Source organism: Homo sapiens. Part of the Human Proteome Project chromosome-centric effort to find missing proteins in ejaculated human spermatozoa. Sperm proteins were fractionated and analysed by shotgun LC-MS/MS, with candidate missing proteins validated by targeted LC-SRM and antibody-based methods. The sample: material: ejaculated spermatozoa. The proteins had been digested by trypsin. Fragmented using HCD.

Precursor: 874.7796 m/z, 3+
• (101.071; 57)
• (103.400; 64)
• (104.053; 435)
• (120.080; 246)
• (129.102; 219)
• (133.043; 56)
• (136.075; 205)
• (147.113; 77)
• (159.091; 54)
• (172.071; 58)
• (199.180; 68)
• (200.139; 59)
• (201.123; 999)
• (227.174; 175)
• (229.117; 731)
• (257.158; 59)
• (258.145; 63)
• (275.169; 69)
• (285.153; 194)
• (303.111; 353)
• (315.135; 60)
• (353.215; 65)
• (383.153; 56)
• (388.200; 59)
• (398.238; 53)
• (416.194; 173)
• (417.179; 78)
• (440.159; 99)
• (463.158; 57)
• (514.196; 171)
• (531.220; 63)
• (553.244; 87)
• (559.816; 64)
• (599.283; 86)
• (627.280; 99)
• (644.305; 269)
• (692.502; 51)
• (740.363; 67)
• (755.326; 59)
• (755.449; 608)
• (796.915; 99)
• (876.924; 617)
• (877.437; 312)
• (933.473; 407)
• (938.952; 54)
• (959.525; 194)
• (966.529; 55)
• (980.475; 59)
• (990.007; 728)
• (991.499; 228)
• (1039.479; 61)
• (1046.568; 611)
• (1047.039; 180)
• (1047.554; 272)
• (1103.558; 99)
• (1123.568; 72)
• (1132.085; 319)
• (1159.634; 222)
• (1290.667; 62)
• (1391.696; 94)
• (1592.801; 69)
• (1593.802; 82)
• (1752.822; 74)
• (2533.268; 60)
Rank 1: DLMGNILLC(+57.02)GGSTMLSGFPNRLQK
ID confidence: 99%
Not ruled out: n/a
Chemical formula: C112H188N32O34S3; Calculated monoisotopic mass: 2621.3128 Da; Mass error: +1.6 ppm; Explained intensity: 78%; Cleavages seen: 15 of 23; Protein: Actin-like protein 7A (ACTL7A, Q9Y615); Position in protein: 353-376; Neutral mass: 2621.317 Da; Residues whose order the peaks leave open: D1-L2, G10-T13, G17-F18, P19-L22
Matched peaks: 101.071 (imm(Q)), 104.053 (imm(M)), 120.080 (imm(F)), 129.102 (y1-H2O+), 133.043 (imm(C(cam))), 147.113 (y1+), 172.071 (int GN), 199.180 (int IL-CO), 201.123 (a2+), 227.174 (int IL), 229.117 (b2+), 257.158 (y2-H2O+), 258.145 (y2-NH3+), 275.169 (y2+), 285.153 (int GNI), 303.111 (int MGN), 398.238 (int GNIL), 416.194 (int LMGN), 417.179 (b4+), 514.196 (b5-NH3+), 531.220 (b5+), 627.280 (b6-NH3+), 644.305 (b6+), 740.363 (b7-NH3+), 755.449 (y6+), 796.915 (y15++), 876.924 (y16++), 933.473 (y17++), 959.525 (y8+), 990.007 (y18++), 1046.568 (y9+), 1103.558 (y20++), 1123.568 (y21-NH3++), 1132.085 (y21++), 1159.634 (y10+), 1290.667 (y11+), 1592.801 (y15+), 1593.802 (y15+ isotope), 1752.822 (y16+)